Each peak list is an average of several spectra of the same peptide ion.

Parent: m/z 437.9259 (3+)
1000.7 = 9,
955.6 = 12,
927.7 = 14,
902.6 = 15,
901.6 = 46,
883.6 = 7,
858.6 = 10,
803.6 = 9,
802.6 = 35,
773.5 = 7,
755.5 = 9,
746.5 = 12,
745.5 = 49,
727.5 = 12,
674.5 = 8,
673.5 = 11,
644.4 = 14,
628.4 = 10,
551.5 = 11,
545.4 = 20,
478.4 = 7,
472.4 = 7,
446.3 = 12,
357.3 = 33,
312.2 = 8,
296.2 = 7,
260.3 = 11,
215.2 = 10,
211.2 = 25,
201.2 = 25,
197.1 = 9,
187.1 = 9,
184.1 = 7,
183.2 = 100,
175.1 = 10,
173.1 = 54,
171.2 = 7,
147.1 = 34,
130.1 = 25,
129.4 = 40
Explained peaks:
147.1	y1
260.3	y2
357.3	y3
472.4	y4
628.4	y5
802.6	y7
901.6	y8
1000.7	y9
551.5	y10++
211.2	b2
312.2	b3
955.6	b9
478.4	b9++
883.6	y8-H2O
183.2	a2
803.6	y7 iso1
902.6	y8 iso1
Assignment: PITVVSSRDPLK
P(correct): 99%
Mods: none
Calculated monoisotopic mass: 1310.7558 Da
Residues whose order the peaks leave open: P1-I2

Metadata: Taxonomy: Zea mays. The fragmentation method was HCD. MS2 resolution: low (0.5 m/z tolerance).